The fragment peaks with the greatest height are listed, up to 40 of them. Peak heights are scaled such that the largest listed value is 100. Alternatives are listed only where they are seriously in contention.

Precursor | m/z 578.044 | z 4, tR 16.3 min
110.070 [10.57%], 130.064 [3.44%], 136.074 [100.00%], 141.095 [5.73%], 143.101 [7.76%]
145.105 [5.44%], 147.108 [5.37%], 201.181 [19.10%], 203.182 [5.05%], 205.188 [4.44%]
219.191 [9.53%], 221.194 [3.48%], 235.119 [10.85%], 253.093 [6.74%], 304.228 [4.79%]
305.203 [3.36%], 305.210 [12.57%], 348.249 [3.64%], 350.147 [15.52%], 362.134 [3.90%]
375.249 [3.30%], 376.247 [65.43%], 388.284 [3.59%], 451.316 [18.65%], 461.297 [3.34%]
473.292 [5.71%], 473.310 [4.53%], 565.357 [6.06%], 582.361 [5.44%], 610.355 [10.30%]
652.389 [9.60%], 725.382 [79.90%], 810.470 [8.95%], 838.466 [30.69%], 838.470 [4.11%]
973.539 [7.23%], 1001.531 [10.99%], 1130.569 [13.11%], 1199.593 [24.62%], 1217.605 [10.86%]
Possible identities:
* (itraq8)-APHDLYESYYNSNK(itraq8)	0.99
Elemental formula: C90[13C]14H153N25[15N]2O32 | Explained intensity: 74% | Backbone bonds with an ion: 10 of 13 | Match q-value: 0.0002 | Measured neutral mass: 2308.147 Da | Residues the ladder does not order: P2-H3, Y9-N11
Matched peaks: [(110.07, "Imm-H"), (136.07, "Imm-Y"), (235.12, "int. PH"), (253.09, "int. HD"), (305.21, "cleaved tag"), (348.25, "a1"), (376.25, "b1"), (451.32, "y1"), (565.36, "y2"), (582.36, "a3"), (610.36, "b3"), (652.39, "y3"), (725.38, "b4"), (810.47, "a5"), (838.47, "b5"), (973.54, "a6"), (1001.53, "b6"), (1130.57, "b7"), (1199.59, "b8-H2O"), (1217.61, "b8")]

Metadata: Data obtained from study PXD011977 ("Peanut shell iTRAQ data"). The sample under study is from Arachis hypogaea. The sample: run type: fraction series; material: shell; extract: high-pH reversed-phase peptide fraction; itraq channels: mixed treatment conditions. For digestion, trypsin was used. The data come from TripleTOF 5600.